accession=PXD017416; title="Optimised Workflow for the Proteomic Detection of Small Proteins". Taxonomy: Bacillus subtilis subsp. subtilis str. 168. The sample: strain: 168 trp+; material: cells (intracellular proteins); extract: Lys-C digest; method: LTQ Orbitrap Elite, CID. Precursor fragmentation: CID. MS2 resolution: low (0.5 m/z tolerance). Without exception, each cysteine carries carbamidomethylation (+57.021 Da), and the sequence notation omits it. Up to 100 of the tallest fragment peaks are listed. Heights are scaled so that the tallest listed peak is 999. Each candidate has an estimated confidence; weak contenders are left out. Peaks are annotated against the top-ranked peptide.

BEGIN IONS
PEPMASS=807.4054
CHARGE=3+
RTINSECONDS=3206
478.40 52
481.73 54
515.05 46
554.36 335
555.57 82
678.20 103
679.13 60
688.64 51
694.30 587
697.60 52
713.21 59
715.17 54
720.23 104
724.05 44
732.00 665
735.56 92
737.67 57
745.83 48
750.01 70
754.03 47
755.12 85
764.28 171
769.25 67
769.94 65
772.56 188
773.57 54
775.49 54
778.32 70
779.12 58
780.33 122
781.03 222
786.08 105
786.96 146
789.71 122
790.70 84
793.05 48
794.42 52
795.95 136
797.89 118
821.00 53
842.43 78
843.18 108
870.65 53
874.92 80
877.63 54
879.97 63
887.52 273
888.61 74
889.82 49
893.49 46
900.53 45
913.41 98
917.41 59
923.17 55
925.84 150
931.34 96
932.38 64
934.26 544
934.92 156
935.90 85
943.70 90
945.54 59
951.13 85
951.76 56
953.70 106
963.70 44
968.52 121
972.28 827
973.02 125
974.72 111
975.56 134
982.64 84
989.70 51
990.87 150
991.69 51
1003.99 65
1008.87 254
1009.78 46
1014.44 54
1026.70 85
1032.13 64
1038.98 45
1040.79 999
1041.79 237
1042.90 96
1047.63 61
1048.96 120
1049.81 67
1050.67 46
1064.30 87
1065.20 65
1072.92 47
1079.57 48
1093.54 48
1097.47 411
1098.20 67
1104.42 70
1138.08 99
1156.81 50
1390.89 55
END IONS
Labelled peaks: 554.36: y(4), 678.20: y(11)++, 842.43: y(14)++ +SLE, 943.70: y(16)++ +SD, 972.28: y(17)++ +G, 1040.79: y(18)++ +H, 694.30: y(18)+++, 1097.47: y(19)++ +I, 732.00: y(19)+++, 478.40: b(4), 934.26: b(17)++, 990.87: b(18)++ +I, 1064.30: b(19)++ +F, 893.49: y(7)-H2O
Suggested sequence: NIIHGSDSLESAEREIN[Deamidated]IFFK (probable, 90%)
Modifications: deamidation on N17
Theoretical neutral mass: 2419.2020 Da
Share of listed intensity explained: 40%
Bond coverage: 9 of 20
Precursor neutral mass: 2419.194 Da